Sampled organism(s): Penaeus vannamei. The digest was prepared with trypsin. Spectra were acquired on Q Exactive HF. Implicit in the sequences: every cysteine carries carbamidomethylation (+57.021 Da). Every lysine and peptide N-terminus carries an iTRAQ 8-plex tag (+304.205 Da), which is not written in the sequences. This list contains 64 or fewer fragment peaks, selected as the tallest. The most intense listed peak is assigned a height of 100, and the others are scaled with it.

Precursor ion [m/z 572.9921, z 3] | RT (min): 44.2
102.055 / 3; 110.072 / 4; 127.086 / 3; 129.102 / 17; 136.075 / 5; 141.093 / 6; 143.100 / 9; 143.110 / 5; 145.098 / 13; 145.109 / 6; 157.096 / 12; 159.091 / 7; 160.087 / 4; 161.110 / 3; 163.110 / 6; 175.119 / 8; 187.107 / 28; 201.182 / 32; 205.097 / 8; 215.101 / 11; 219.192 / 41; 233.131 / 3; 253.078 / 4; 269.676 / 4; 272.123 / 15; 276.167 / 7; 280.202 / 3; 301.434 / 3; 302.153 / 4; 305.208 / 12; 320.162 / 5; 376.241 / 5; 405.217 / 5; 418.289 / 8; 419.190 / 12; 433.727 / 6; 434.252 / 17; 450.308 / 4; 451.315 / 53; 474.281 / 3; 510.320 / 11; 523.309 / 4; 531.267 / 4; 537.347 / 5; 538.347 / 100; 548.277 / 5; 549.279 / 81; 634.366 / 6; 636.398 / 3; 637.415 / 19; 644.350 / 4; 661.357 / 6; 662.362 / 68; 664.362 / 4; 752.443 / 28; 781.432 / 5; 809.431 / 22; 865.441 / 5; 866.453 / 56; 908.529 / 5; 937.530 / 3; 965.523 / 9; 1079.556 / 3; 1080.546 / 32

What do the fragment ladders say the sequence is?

Given a precursor m/z of 572.9921 and a charge of 3+, the neutral mass equals 1715.954 Da.

y series, reading in from the C-terminus, initial value water plus a proton (19.018):
y1 451.315: +432.297 = K(+304.21)
y2 538.347: +87.032 = S
y3 637.415: +99.068 = V
y4 752.443: +115.028 = D
y(n) 908.529: +156.086 = a mass that would fit R, or G + V
From: last y ion; to: whole peptide (MH+); difference: 808.43 = a gap (residues unknown)

b series (read from the N-terminus; start 1.007, a proton):
b1 434.252: +433.245 = E with the terminal +304.21
b2 549.279: +115.027 = D
b3 662.362: +113.083 = L/I
b4 809.431: +147.069 = F
b5 866.453: +57.022 = G
b6 965.523: +99.070 = V
b7 1080.546: +115.023 = D
Spacing between the final b ion and MH+ minus water: 618.41 = a gap (residues unknown)

The peptide assignment is EDIFGVDVSK, for which the calculated mass is 1715.956 Da. The masses do not tell L from I, so that choice is not read from the ladders.

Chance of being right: 99%
Fragment matches: 538.347 -> y2+, 549.279 -> b2+, 662.362 -> b3+, 866.453 -> b5+, 451.315 -> y1+, 1080.546 -> b7+, 187.107 -> int VS, 752.443 -> y4+, 809.431 -> b4+, 637.415 -> y3+, 129.102 -> int GV-CO, 434.252 -> b1+, 272.123 -> int GVD, 305.208 -> cleaved tag, 157.096 -> int GV, 419.190 -> int FGVD, 215.101 -> int VD, 965.523 -> b6+, 205.097 -> int FG, 634.366 -> a3+, 908.529 -> y6+, 781.432 -> a4+, 644.350 -> b3-H2O+, 269.676 -> y2++, 531.267 -> b2-H2O+, 102.055 -> immonium E, 937.530 -> a6+